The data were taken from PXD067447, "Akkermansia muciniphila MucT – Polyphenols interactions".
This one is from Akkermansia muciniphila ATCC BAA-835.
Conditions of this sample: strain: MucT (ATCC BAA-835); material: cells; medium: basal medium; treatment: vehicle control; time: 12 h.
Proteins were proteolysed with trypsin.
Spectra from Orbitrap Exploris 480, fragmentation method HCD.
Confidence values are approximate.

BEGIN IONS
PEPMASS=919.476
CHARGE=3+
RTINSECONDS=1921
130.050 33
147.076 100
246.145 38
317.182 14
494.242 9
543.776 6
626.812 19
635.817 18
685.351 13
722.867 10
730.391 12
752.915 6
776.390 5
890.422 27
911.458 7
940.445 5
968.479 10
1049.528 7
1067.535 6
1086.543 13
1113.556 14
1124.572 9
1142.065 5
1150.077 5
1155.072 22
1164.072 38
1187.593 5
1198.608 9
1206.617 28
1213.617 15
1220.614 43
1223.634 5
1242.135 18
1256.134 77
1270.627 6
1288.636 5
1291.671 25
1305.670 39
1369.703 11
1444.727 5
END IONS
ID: RMSELIGCPVTTVGVGPDREQTIAVQ
Chance of being right: 99%
Alternative assignments: none
Mods: none
Matched intensity: 78%
Order not fixed by the main ion series: R1-I6, G7-C8, G16-E20
Peaks accounted for: y1 +Q at 147.076 | y2 +V at 246.145 | y3 +A at 317.182 | y11 at 1213.617 | y13 +GV at 1369.703 | y13^2 at 685.351 | b6 at 730.391 | b8 +GC at 890.422 | b9^2 +P at 494.242 | b10 +V at 1086.543 | b10^2 at 543.776 | b11 +T at 1187.593 | b12 +T at 1288.636 | b14 +VG at 1444.727 | b14^2 at 722.867 | b20^2 at 1049.528 | b21^2 +Q at 1113.556 | b22^2 +T at 1164.072 | b23^2 +I at 1220.614 | b24^2 +A at 1256.134 | b25^2 +V at 1305.670 | y1-NH3 at 130.050 | b12-H2O at 1270.627 | b12-H2O^2 at 635.817 | b22-H2O^2 at 1155.072